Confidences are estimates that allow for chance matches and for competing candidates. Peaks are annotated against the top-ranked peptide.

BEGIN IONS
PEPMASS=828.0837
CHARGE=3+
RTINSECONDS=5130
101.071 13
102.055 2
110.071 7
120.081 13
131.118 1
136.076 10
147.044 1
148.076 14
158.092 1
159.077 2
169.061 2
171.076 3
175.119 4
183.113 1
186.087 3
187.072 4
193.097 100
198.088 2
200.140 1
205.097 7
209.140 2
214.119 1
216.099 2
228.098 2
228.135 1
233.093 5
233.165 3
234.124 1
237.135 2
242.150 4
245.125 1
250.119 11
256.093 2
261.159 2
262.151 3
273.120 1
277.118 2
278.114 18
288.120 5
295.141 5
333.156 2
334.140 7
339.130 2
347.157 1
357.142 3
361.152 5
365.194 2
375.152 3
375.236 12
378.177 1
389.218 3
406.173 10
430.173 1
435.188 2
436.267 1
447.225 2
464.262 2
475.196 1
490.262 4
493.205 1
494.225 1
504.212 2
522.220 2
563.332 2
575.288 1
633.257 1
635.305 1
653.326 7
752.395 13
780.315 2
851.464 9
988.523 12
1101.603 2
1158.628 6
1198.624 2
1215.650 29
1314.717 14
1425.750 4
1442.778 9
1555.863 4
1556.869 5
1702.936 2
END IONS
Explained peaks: 101.071 imm Q, 102.055 imm E, 110.071 imm H, 120.081 imm F, 136.076 imm Y, 158.092 y1-NH3, 159.077 internal-TG, 169.061 internal-GE-H2O, 175.119 y1, 186.087 internal-GQ, 187.072 internal-GE, 193.097 a1, 198.088 internal-QS-H2O, 200.140 internal-QV-CO, 209.140 internal-HV-CO, 214.119 internal-VGG, 216.099 internal-QS, 228.135 internal-QV, 233.165 internal-FL-CO, 237.135 internal-HV, 242.150 internal-LQ, 245.125 y2-NH3, 250.119 a2, 261.159 internal-FL, 262.151 y2, 273.120 internal-GQS, 277.118 internal-EF, 278.114 b2, 288.120 internal-TGE, 334.140 internal-GEF, 365.194 internal-GGIH, 375.152 internal-STGE, 375.236 y3, 378.177 a3, 389.218 internal-FLQ, 406.173 b3, 435.188 internal-TGEF, 447.225 internal-GEFL, 475.196 b4-H2O, 490.262 y4, 493.205 b4, 653.326 y5, 752.395 y6, 780.315 b7, 851.464 y7, 988.523 y8, 1101.603 y9, 1158.628 y10, 1198.624 y11-NH3, 1215.650 y11, 1314.717 y12, 1425.750 y13-NH3, 1442.778 y13, 1555.863 y14, 1556.869 y14 iso1, 1702.936 y15
First choice: [+57.0215]-YGQSTGEFLQVGGIHVVYDLSR (75%)
Precursor neutral mass: 2481.229 Da

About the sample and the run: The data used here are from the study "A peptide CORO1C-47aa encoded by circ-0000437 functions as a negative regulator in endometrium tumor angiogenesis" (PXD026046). The sample was sourced from Homo sapiens. Conditions of this sample: strain: Ishikawa; material: cells; treatment: anti-HA immunoprecipitation. Proteolysis was carried out with trypsin. Instrument: LTQ Orbitrap Elite, HCD.